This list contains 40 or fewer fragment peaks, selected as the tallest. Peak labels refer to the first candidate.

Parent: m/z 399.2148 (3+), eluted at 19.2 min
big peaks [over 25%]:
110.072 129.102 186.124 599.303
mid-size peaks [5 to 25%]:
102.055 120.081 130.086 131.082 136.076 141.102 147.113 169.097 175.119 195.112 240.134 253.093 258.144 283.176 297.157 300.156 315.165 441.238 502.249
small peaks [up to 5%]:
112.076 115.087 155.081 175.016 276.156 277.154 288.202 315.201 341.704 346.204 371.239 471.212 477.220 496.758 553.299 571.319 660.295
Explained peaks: 102.055: immonium E | 129.102: y1-18 | 130.086: y1-17 | 147.113: y1 | 169.097: b2-17 | 186.124: b2 | 258.144: y2-18 | 276.156: y2 | 283.176: internal PGK | 297.157: b3-18 | 300.156: y5^2 | 315.165: b3 | 441.238: y8^2 | 496.758: y9-18^2 | 502.249: y4 | 599.303: y5
Call: GKEPGKPPET(fo)K (high)
Mods: formylation on T10; Molecular formula: C52H86N14O18; Theoretical neutral mass: 1194.6245 Da; Error: -1.6 ppm; Backbone bonds with an ion: 6 of 10; From protein: Triadin (Trdn, E9Q9K5); Location: 344-354; Neutral mass: 1194.623 Da

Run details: The specimen is from Mus musculus. Sample details: genotype: wild type; material: skeletal muscle; extract: integral membrane fraction (carbonate-extracted); time: adult. Digested with trypsin.